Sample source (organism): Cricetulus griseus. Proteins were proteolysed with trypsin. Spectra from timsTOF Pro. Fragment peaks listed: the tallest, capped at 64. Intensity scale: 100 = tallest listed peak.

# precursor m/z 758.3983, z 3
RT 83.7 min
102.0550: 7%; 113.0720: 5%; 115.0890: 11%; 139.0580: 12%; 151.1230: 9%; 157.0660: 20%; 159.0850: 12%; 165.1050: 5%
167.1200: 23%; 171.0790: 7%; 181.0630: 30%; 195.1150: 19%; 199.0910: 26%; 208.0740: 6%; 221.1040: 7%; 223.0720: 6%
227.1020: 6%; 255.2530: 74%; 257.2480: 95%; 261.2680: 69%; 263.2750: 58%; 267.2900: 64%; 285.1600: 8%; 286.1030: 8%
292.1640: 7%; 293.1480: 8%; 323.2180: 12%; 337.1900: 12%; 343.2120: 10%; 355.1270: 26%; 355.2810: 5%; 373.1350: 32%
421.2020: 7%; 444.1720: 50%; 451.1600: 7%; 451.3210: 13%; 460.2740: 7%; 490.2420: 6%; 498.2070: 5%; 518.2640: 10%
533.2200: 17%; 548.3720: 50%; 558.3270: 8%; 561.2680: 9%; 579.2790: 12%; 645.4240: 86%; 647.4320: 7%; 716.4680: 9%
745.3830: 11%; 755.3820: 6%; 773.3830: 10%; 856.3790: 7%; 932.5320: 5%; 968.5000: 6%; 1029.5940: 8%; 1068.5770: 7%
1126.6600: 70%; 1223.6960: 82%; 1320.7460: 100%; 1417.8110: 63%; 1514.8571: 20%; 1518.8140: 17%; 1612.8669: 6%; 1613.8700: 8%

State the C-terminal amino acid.
The residue is lysine (K).

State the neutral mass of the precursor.
Take the m/z, subtract 1.00728, multiply what remains by 3, and you get 2272.173 Da.

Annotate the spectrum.
| m/z | ion |
|---|---|
| 451.3210 | y1 +K[TMTpro] |
| 548.3720 | y2 +P |
| 645.4240 | y3 +P |
| 323.2180 | y3++ |
| 716.4680 | y4 +A |
| 932.5320 | y6 +ES |
| 1029.5940 | y7 +P |
| 1126.6600 | y8 +P |
| 1223.6960 | y9 +P |
| 1320.7460 | y10 +P |
| 1417.8110 | y11 +P |
| 1514.8571 | y12 +P |
| 533.2200 | b6 |
| 856.3790 | b9 +EPP |
| 286.1030 | b3-H2O |
| 373.1350 | b4-H2O |
| 444.1720 | b5-H2O |
| 102.0550 | a1 |
| 167.1200 | internal PP-CO |
| 195.1150 | internal PP |
| 227.1020 | internal EP |
| 292.1640 | internal PPP |
| 518.2640 | internal PPPPE |
| 579.2790 | internal PPPESA |

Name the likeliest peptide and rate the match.
[Acetyl]-SSSSAAEPPPPPPPESAPPK[TMTpro]
Estimated confidence: 0.90